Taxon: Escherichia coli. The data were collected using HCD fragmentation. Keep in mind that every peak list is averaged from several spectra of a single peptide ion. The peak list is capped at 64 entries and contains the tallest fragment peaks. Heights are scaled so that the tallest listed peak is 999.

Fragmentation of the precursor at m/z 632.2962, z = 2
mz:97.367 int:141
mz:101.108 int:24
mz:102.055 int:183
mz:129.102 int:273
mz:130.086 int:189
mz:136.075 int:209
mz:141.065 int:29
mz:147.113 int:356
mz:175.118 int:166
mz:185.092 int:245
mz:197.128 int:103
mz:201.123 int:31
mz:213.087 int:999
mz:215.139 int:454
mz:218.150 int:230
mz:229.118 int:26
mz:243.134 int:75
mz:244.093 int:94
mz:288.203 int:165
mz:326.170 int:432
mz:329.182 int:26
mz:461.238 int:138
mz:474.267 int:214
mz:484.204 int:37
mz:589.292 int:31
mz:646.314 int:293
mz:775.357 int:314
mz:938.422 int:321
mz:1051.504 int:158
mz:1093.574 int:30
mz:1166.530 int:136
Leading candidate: PDLYEGDGELR 0.99
Formula: C54H82N14O21
Calculated monoisotopic mass: 1262.5779 Da
Share of listed intensity explained: 73%
Cleavages seen: 9 of 10
Protein: Chaperone protein HtpG (htpG, P0A6Z3)
Organism: Escherichia coli
Order not shown by the fragments: G8-E9
Interpreted peaks: y1 at 175.118; y2 at 288.203; y4 at 474.267; y5 at 589.292; y6 at 646.314; y7 at 775.357; y8 at 938.422; y9 at 1051.504; y10 at 1166.530; b2 at 213.087; b3 at 326.170; a2 at 185.092; internal DL-CO at 201.123; internal EL-CO at 215.139; internal DL at 229.118; internal EL at 243.134; imm(E) at 102.055; imm(Y) at 136.075